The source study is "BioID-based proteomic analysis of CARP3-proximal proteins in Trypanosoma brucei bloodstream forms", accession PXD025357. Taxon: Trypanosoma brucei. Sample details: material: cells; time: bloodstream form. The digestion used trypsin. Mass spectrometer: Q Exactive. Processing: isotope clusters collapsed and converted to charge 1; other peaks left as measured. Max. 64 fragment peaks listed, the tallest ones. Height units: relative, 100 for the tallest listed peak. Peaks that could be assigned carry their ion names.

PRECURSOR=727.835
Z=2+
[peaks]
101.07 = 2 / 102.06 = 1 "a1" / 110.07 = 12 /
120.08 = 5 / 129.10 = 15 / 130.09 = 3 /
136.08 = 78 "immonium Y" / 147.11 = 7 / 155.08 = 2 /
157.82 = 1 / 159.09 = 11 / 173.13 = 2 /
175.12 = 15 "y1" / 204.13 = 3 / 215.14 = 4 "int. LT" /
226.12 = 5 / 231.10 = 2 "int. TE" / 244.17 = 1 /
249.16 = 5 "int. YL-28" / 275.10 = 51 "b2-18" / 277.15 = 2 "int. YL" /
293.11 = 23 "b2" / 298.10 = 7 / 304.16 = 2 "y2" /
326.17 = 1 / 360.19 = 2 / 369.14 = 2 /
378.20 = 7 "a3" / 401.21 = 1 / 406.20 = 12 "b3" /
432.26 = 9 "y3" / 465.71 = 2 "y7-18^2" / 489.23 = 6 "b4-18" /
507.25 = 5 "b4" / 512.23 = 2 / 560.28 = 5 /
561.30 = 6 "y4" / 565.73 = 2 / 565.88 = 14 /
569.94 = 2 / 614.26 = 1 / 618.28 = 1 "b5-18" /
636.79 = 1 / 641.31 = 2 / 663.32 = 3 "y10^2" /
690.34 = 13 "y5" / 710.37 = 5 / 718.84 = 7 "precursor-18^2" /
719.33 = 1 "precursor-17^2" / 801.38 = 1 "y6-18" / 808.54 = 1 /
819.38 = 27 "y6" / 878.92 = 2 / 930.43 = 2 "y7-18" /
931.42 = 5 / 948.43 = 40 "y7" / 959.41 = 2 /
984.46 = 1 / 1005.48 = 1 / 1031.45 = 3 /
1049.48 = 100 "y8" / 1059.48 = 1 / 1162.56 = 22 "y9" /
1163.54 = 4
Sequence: [+42.0106]-SYLTEEEEKER
Probability: 0.99
Modifications: acetylation on the N-terminus | Molecular formula: C61H95N15O26 | Backbone bonds with an ion: 10 of 10 | Protein match: Uncharacterized protein (Tb10.61.0160, Q387Q4) | Protein positions: 2-12 | Protein's organism: Trypanosoma brucei | Measured neutral mass: 1453.655 Da